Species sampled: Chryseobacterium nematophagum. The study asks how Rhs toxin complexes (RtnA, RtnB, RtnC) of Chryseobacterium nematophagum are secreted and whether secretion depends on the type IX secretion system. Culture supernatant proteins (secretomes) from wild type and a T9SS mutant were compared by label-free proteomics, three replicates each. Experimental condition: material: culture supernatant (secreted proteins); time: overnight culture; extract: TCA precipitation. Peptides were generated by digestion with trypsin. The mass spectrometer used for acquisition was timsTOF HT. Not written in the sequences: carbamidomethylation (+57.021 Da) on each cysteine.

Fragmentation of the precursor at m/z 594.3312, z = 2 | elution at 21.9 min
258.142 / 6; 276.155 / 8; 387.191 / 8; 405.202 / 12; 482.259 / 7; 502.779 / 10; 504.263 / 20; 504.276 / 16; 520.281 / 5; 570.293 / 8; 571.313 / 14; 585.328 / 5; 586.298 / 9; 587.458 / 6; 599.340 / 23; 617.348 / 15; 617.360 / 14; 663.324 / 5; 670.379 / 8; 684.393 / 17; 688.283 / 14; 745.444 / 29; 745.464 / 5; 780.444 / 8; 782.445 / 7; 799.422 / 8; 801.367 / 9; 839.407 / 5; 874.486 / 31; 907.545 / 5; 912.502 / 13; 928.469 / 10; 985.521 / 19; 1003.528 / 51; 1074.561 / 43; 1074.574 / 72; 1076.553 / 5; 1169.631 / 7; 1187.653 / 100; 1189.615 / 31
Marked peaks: {"1187.653": "precursor", "1074.574": "y9", "1003.528": "y8", "874.486": "y7", "745.444": "y6", "599.340": "y5-H2O", "504.263": "y4", "985.521": "y8-H2O", "684.393": "b6", "617.348": "y5", "571.313": "b5", "912.502": "b8", "405.202": "y3", "276.155": "y2", "387.191": "y3-H2O", "258.142": "y2-H2O", "585.328": "precursor-H2O²⁺"}
Match: IAEEKIVEEK
Assignment confidence: almost certain
Modified residues: none
Formula: C52H90N12O19
Monoisotopic mass: 1186.6445 Da
Precursor error: +2.8 ppm
Share of listed intensity explained: 64%
Bonds covered: 8 of 9
Precursor neutral mass: 1186.648 Da
Order taken from the database: E9-K10